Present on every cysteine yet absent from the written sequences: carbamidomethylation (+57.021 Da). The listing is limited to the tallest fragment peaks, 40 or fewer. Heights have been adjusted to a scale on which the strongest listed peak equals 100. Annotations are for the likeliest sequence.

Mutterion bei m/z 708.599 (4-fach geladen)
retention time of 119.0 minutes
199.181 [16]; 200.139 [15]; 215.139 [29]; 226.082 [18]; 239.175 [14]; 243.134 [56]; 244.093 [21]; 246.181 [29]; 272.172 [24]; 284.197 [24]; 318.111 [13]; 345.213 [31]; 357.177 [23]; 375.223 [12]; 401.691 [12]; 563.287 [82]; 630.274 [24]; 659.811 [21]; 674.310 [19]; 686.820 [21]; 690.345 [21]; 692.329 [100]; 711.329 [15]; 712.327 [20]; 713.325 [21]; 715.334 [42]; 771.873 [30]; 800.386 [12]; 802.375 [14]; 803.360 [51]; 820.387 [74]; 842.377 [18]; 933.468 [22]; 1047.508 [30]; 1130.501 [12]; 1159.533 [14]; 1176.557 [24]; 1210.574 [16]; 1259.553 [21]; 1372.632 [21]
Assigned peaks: 246.181 is y(2) +VK, 375.223 is y(3) +E, 563.287 is y(5) +GM, 692.329 is y(6) +E, 820.387 is y(7) +Q, 933.468 is y(8) +L, 1047.508 is y(9) +N, 1176.557 is y(10) +E, 284.197 is b(3) +AVI, 715.334 is b(13)²⁺, 771.873 is b(14)²⁺ +L, 802.375 is y(7)-H2O, 803.360 is y(7)-NH3, 401.691 is y(7)-H2O²⁺, 1159.533 is y(10)-NH3, 215.139 is IE-CO internal, 226.082 is EN-H2O internal, 243.134 is IE internal, 244.093 is EN internal, 318.111 is EGM internal, 357.177 is DQL internal
Assignment: AVIESENSAERDQLLENLQEGMEVK (90%)
Modified residues: none | Formula: C117H195N33O46S | Monoisotopic mass: 2830.3655 Da | Explained intensity: 67% | Backbone bonds with an ion: 11 of 24 | Source protein: Small ribosomal subunit protein bS1 (rpsA, P0AG69) | Protein positions: 172-196 | Organism: Escherichia coli | Neutral mass: 2830.367 Da

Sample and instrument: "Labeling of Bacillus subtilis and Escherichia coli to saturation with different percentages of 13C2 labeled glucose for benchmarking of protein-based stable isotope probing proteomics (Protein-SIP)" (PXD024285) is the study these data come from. The study covers Escherichia coli and Bacillus subtilis subsp. subtilis 6051-HGW. Benchmark for protein-based stable isotope probing: Escherichia coli and Bacillus subtilis pure cultures were grown to saturation labeling with glucose in which 0 to 10% was replaced by single-carbon labeled 13C2 glucose (eight levels, triplicate cultures). Proteomes were measured to test algorithms estimating 13C content of peptides. Recorded for this sample: strain: K12; material: cells; medium: M9 minimal medium with glucose; treatment: glucose-2-13C labeling; dose: 0% 13C2 glucose (natural abundance). Proteolysis: trypsin. Precursors were fragmented using HCD; instrument: Q Exactive Plus.